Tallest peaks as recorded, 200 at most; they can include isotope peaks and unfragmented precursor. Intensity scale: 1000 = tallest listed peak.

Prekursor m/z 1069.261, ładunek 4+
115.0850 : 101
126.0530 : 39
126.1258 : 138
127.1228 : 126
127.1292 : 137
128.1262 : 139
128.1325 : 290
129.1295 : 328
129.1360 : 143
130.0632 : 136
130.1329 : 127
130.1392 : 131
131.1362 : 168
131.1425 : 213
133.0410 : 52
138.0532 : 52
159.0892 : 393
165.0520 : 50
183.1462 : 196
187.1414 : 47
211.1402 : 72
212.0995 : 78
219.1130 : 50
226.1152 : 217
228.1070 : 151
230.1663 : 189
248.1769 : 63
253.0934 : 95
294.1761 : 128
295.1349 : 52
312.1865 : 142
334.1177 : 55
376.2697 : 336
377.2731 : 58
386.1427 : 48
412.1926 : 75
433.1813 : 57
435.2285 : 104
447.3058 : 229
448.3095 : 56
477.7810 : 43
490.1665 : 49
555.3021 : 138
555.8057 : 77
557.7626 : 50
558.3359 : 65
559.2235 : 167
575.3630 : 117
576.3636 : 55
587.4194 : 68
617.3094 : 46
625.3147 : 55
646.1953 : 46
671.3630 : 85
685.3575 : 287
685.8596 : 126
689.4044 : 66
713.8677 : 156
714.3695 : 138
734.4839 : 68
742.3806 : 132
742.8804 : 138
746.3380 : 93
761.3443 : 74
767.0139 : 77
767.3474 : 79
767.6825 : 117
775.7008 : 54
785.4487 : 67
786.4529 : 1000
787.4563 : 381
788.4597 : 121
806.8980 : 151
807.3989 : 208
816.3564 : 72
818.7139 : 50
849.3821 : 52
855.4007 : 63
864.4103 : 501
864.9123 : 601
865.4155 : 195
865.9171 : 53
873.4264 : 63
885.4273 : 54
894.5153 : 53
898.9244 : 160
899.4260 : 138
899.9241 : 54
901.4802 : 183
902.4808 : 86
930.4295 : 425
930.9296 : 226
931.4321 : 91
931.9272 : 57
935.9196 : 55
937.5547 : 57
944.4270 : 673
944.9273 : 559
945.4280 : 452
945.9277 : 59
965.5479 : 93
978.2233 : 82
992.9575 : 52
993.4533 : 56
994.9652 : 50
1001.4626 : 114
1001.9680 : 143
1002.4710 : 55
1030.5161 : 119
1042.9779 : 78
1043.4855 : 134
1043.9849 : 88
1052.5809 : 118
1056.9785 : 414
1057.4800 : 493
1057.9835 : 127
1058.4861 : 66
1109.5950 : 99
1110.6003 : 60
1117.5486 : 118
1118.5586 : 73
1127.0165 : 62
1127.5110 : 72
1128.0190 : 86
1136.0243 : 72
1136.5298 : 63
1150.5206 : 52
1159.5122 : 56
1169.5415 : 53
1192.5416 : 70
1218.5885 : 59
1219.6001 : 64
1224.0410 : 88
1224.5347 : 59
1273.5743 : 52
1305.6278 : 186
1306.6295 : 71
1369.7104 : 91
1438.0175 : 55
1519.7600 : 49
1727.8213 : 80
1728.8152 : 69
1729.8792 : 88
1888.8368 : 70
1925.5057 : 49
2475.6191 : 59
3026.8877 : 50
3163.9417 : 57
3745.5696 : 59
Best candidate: [TMT6plex]-K[TMT6plex]FC[Carbamidomethyl]ASGPYGGEDC[Carbamidomethyl]PQWM[Oxidation]VPITISTSEDPNQAK[TMT6plex]
Match confidence: 99%
Bonds covered: 26 of 31; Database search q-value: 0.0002; Protein: Puromycin-sensitive aminopeptidase (Npepps, Q11011); Position in protein: 526-557; Stretches of unproven order: P7-Y8, W16-V18, P19-I20, T21-I22
Fragment annotation: 786.4529 y5; 944.4270 b13++; 864.9123 b12++ M+1; 944.9273 b13++ M+1; 864.4103 b12++; 1057.4800 b15++ M+1; 945.4280 b13++ M+2; 1056.9785 b15++; 159.0892 Imm-W; 787.4563 y5 M+1; 376.2697 y1; 129.1295 tag reporter; 128.1325 tag reporter; 685.3575 b8++; 447.3058 y2; 226.1152 internal PQ; 131.1425 tag reporter; 807.3989 b11++ M+1; 183.1462 internal PI-CO; 865.4155 b12++ M+2; 230.1663 tag ion; 1305.6278 y10; 901.4802 y6; 131.1362 tag reporter; 559.2235 internal PQWM[Oxidation]; 713.8677 b9++; 806.8980 b11++; 129.1360 tag reporter; 312.1865 internal PIT; 128.1262 tag reporter; 126.1258 tag reporter; 555.3021 b6++; 742.8804 b10++ M+1; 714.3695 b9++ M+1; 127.1292 tag reporter; 742.3806 b10++; 130.1392 tag reporter; 294.1761 internal PIT-H2O; 130.1329 tag reporter; 1057.9835 b15++ M+2; 127.1228 tag reporter; 685.8596 b8++ M+1; 788.4597 y5 M+2; 1030.5161 y7; 1117.5486 y8; 1052.5809 b5; 575.3630 y3; 1109.5950 b6; 965.5479 b4; 1369.7104 b8; 1729.8792 y14; 902.4808 y6 M+1; 1727.8213 b12; 212.0995 internal PN; 555.8057 b6++ M+1; 412.1926 internal PQW; 1118.5586 y8 M+1; 211.1402 internal PI; 1306.6295 y10 M+1; 1728.8152 b12 M+1; 587.4194 b1; 734.4839 b2; 689.4044 y4; 1058.4861 b15++ M+3; 558.3359 y3-NH3; 1219.6001 y9 M+1; 855.4007 b12-H2O++; 1110.6003 b6 M+1; 1218.5885 y9; 945.9277 b13++ M+3; 377.2731 y1 M+1; 433.1813 internal WM[Oxidation]V; 937.5547 a4; 448.3095 y2 M+1; 993.4533 b14++ M+1; 576.3636 y3 M+1; 334.1177 internal WM[Oxidation]; 935.9196 b13-NH3++; 894.5153 b3; 865.9171 b12++ M+3; 992.9575 b14++; 133.0410 Imm-C(cam); 1519.7600 y12; 386.1427 internal C[Carbamidomethyl]PQ

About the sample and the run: Organism of origin: Mus musculus. Sample details: run type: fraction series; material: striatum; mixed conditions: vehicle + L-dopa and sitagliptin + L-dopa; fraction: fraction 11. The peptides come from proteins digested with trypsin. Instrument used: Orbitrap Exploris 240. Fragmentation used: HCD.